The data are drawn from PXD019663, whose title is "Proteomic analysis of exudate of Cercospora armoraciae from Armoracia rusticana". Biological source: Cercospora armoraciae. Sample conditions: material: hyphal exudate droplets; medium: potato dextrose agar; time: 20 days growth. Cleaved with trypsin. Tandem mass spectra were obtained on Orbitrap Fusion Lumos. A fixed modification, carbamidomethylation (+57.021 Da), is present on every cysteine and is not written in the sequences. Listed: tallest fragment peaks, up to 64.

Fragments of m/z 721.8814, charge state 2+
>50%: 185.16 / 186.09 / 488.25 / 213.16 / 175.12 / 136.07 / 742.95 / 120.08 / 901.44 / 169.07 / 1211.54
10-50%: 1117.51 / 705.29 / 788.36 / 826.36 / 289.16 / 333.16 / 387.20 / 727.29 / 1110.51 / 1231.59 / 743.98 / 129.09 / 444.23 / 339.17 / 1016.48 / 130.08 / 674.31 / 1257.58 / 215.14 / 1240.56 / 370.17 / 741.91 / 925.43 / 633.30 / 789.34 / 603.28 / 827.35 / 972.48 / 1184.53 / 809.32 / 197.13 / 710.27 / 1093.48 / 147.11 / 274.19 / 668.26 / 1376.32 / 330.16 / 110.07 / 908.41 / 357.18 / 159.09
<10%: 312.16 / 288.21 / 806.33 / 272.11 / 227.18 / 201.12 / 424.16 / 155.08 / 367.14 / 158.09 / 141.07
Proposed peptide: VLLTDLNADTPDR
Match probability: 90%
Precursor error: +4.8 ppm
Bonds covered: 10 of 12
Peptide ends: one end was not made by the enzyme
Fragment annotation:
y1-NH3: 158.09
y1: 175.12
a2: 185.16
b2: 213.16
int LTD-H2O: 312.16
int LTD: 330.16
y3-NH3: 370.17
y3: 387.20
y4: 488.25
y5: 603.28
y6: 674.31
y7: 788.36
y8: 901.44
y9: 1016.48
y10: 1117.51